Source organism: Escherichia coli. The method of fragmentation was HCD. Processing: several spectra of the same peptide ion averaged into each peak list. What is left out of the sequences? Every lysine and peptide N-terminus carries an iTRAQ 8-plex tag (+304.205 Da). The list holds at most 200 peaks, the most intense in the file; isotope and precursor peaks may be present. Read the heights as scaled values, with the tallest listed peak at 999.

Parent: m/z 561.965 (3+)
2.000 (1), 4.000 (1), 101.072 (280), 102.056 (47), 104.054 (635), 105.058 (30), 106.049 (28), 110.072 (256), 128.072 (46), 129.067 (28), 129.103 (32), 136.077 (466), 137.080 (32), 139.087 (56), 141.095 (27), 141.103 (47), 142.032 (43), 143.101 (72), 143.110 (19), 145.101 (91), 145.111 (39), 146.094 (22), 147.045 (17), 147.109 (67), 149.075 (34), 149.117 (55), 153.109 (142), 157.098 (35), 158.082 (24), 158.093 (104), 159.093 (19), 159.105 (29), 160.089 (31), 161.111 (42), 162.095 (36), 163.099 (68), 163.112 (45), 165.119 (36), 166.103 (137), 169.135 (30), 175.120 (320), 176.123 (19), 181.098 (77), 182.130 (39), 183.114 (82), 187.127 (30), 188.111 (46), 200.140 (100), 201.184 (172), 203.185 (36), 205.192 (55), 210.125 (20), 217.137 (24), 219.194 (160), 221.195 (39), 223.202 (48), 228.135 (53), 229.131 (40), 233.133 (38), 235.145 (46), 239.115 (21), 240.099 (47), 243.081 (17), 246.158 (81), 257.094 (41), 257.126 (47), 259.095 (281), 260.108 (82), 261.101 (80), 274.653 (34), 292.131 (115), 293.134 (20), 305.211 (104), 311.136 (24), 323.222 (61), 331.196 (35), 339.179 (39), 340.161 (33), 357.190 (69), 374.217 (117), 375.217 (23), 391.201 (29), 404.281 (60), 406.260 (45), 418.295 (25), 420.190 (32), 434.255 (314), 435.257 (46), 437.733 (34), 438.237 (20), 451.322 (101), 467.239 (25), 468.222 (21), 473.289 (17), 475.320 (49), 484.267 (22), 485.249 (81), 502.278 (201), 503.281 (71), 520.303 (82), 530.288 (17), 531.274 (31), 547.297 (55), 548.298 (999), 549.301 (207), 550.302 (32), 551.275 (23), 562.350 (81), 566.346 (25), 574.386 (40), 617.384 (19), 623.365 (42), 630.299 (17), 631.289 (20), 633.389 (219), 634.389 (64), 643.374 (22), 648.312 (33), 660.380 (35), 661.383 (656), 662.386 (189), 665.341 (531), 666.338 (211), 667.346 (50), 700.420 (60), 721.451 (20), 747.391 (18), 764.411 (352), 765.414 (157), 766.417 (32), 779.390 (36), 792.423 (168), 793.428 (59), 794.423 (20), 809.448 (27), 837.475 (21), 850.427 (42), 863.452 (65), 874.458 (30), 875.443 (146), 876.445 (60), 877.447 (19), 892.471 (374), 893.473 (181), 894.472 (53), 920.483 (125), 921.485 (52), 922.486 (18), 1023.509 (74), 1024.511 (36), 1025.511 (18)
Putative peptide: ENLMQVYQQAR (confidence 0.99)
Elemental formula: C65[13C]7H118N21[15N]O22S
Calculated monoisotopic mass: 1682.8717 Da
Intensity explained: 68%
Source protein: Outer membrane protein TolC (tolC, P02930)
Location: 23-33
Protein's organism: Escherichia coli
Stretches of unproven order: none
Peaks accounted for: 548.298 -> b2+, 661.383 -> b3+, 104.054 -> immonium M, 665.341 -> y5+, 136.077 -> immonium Y, 892.471 -> y7+, 764.411 -> y6+, 175.120 -> y1+, 434.255 -> b1+, 101.072 -> immonium Q, 633.389 -> a3+, 666.338 -> y5+ M+1, 549.301 -> b2+ M+1, 502.278 -> y4+, 662.386 -> b3+ M+1, 893.473 -> y7+ M+1, 792.423 -> b4+, 765.414 -> y6+ M+1, 875.443 -> y7-NH3+, 920.483 -> b5+, 374.217 -> y3+, 292.131 -> internal-YQ, 305.211 -> whole tag, 158.093 -> y1-NH3+, 200.140 -> internal-NL-CO, 520.303 -> a2+, 260.108 -> internal-MQ, 246.158 -> y2+, 485.249 -> y4-NH3+, 1023.509 -> y8+, 503.281 -> y4+ M+1, 357.190 -> y3-NH3+, 634.389 -> a3+ M+1, 876.445 -> y7-NH3+ M+1, 793.428 -> b4+ M+1, 228.135 -> internal-NL, 894.472 -> y7+ M+2, 921.485 -> b5+ M+1, 667.346 -> y5+ M+2, 102.056 -> immonium E, 257.126 -> internal-QQ, 435.257 -> b1+ M+1, 406.260 -> a1+, 229.131 -> y2-NH3+, 1024.511 -> y8+ M+1, 648.312 -> y5-NH3+, 137.080 -> immonium Y M+1, 766.417 -> y6+ M+2, 550.302 -> b2+ M+2, 420.190 -> internal-YQQ, 531.274 -> b2-NH3+, 105.058 -> immonium M M+1, 391.201 -> internal-QVY, 375.217 -> y3+ M+1, 484.267 -> y4-H2O+, 643.374 -> b3-H2O+, 293.134 -> internal-YQ M+1, 794.423 -> b4+ M+2, 176.123 -> y1+ M+1, 877.447 -> y7-NH3+ M+2, 922.486 -> b5+ M+2, 1025.511 -> y8+ M+2, 747.391 -> y6-NH3+, 530.288 -> b2-H2O+